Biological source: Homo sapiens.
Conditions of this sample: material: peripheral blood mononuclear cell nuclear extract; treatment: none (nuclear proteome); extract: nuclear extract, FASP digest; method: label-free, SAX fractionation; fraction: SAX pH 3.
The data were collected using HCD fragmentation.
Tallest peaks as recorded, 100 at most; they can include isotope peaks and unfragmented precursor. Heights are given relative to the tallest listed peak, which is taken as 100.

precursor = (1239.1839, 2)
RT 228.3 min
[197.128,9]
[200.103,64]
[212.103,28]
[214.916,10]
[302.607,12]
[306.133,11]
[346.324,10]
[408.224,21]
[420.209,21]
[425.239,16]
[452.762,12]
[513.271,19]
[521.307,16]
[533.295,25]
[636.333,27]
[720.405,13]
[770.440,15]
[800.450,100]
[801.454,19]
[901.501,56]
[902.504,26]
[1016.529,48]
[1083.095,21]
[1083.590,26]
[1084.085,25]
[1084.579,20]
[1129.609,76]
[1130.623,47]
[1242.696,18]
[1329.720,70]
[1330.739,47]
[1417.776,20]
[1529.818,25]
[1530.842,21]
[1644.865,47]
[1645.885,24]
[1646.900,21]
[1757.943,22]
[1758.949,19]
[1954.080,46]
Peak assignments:
* 420.209 = y4
* 533.295 = y5
* 800.450 = y8
* 901.501 = y9
* 1016.529 = y10
* 1129.609 = y11
* 1242.696 = y12
* 1329.720 = y13
* 1529.818 = y15
* 1644.865 = y16
* 1757.943 = y17
* 1954.080 = y19
* 1083.095 = y21++
* 200.103 = b2
* 720.405 = b7
* 197.128 = PV internal
* 212.103 = PN internal
* 408.224 = PNPV internal
* 425.239 = PVLD internal
* 521.307 = PNPVL internal
* 636.333 = PNPVLD internal
* 801.454 = y8 M+1
* 902.504 = y9 M+1
* 1083.590 = y21++ M+1
* 1084.085 = y21++ M+2
* 1084.579 = y21++ M+3
* 1758.949 = y17 M+1
Putative IDs: {"AQLPNPVLDSISIIDTPGILSGEK": 0.99}
PTMs: none
Molecular formula: C110H185N27O37
Theoretical neutral mass: 2476.3425 Da
Precursor mass error: +4.3 ppm
Explained intensity: 77%
Protein: EH domain-containing protein 1 (EHD1, Q9H4M9)
Species: Homo sapiens